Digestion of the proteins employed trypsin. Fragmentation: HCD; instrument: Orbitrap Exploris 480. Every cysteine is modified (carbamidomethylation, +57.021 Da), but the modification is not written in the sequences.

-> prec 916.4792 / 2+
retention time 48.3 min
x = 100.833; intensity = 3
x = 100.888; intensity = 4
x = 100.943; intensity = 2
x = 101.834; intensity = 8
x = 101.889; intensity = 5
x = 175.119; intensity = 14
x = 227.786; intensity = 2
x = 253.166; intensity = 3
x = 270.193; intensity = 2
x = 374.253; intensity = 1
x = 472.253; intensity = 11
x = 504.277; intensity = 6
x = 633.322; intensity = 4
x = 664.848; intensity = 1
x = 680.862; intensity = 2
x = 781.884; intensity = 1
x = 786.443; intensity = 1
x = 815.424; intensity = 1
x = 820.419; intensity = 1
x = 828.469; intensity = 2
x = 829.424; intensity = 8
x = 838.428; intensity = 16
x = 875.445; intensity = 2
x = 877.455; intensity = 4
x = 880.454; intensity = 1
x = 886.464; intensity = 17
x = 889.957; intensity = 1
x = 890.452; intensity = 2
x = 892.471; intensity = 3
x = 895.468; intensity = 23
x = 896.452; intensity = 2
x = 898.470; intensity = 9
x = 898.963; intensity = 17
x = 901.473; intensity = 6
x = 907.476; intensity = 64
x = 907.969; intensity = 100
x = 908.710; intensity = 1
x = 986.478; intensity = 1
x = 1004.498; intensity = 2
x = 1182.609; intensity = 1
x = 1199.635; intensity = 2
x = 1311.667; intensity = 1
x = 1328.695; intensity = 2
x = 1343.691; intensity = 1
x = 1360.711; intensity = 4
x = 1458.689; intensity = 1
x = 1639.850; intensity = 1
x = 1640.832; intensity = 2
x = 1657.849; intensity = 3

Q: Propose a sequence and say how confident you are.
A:
- LRSDLSRELEEISER	99%

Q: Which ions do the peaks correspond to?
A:
m/z 175.119: y1
m/z 504.277: y4
m/z 633.322: y5
m/z 875.445: y7
m/z 1004.498: y8
m/z 1360.711: y11
m/z 680.862: y11++
m/z 781.884: y13++
m/z 270.193: b2
m/z 472.253: b4
m/z 828.469: b7
m/z 1199.635: b10
m/z 1328.695: b11
m/z 664.848: b11++
m/z 1657.849: b14
m/z 829.424: b14++
m/z 986.478: y8-H2O
m/z 1343.691: y11-NH3
m/z 1458.689: y12-NH3
m/z 253.166: b2-NH3
m/z 1182.609: b10-NH3
m/z 1311.667: b11-NH3
m/z 1639.850: b14-H2O
m/z 1640.832: b14-NH3
m/z 820.419: b14-H2O++
m/z 907.476: p-H2O++
m/z 907.969: p-NH3++